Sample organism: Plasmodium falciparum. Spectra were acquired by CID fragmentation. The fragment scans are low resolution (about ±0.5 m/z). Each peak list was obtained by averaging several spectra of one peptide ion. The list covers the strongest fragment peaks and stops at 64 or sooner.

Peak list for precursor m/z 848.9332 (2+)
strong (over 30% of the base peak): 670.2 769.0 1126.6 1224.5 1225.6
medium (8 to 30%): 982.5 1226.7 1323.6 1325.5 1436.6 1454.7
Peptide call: IM[Oxidation]LVGSAES[Phospho]LVEKPK, probability 75% / IM[Oxidation]LVGS[Phospho]AESLVEKPK, probability 15%
These differ only in where the modification sits.
Assignments (first sequence):
mz,ion
670.2,b7-H2O or y13-H3PO4^2
982.5,y9-H3PO4
1126.6,y11-H3PO4
1224.5,y11
1323.6,y12
1325.5,b12
1436.6,y13 or b13-NH3